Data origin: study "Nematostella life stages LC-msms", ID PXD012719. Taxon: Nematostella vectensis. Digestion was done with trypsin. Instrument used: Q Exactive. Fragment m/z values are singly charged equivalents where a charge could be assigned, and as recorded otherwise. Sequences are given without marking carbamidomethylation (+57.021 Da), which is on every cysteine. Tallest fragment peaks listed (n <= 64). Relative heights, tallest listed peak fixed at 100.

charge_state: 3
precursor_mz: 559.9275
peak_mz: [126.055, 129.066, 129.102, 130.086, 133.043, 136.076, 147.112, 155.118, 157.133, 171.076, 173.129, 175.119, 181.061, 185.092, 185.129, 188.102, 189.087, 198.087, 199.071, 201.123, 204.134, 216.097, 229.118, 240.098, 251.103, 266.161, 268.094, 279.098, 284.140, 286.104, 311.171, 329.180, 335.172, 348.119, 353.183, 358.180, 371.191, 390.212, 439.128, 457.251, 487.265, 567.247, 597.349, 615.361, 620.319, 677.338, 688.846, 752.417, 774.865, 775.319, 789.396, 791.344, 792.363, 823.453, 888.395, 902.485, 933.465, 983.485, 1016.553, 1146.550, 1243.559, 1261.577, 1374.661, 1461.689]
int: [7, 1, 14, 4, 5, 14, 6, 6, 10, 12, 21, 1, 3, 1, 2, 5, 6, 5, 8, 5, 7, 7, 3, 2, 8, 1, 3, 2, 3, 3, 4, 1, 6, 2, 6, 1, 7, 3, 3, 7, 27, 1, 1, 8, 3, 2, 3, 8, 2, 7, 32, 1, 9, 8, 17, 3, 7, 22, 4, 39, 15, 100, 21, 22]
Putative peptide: ESSIDYCAHKPWGK
Match confidence: 0.99
Modifications: only the fixed ones
Molecular formula: C74H108N20O23S
Error: -0.6 ppm
Intensity explained: 67%
Cleavages seen: 13 of 13
Species: Nematostella vectensis
Precursor neutral mass: 1676.761 Da
Fragment annotation:
129.102: y1-H2O
130.086: y1-NH3
133.043: imm(C(cam))
136.076: imm(Y)
147.112: y1
173.129: int. SI-CO
189.087: a2
199.071: b2-H2O
201.123: int. SI
204.134: y2
229.118: int. ID
251.103: int. DY-CO
266.161: int. HK
279.098: int. DY
284.140: int. PW
286.104: b3-H2O
390.212: y3
439.128: int. DYC
487.265: y4
615.361: y5
752.417: y6
774.865: y13^2
823.453: y7
983.485: y8
1146.550: y9
1243.559: y10-H2O
1261.577: y10
1374.661: y11
1461.689: y12